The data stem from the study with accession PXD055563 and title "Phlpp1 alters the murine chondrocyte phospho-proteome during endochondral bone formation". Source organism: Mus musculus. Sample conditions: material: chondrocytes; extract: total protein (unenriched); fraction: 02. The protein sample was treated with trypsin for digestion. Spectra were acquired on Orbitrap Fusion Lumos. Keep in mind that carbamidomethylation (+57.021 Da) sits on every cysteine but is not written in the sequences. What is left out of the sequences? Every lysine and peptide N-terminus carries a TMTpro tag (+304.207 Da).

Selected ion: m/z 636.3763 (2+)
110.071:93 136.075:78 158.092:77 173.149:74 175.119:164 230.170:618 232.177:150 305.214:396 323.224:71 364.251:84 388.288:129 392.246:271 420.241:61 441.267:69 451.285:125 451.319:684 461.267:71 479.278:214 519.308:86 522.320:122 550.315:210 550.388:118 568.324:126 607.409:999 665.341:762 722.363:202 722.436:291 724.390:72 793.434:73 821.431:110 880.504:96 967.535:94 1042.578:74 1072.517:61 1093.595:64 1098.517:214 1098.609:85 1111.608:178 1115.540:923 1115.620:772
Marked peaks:
- 305.214: whole tag
- 364.251: a1
- 392.246: b1
- 451.285: a2
- 451.319: y1
- 461.267: b2-H2O
- 479.278: b2
- 522.320: a3
- 550.315: b3
- 550.388: y2
- 607.409: y3
- 665.341: b4
- 722.363: b5
- 722.436: y4
- 793.434: a6
- 821.431: b6
- 880.504: y6
Plausible peptides:
#1 SSAN(+0.98)GVK (confidence 0.99)
Precursor error: +0.2 ppm | Share of listed intensity explained: 53% | Backbone bonds with an ion: 6 of 6 | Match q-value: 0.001 | Protein match: Myelin expression factor 2 (Myef2, Q8C854) | Position in protein: 38-44 | Stretches of unproven order: none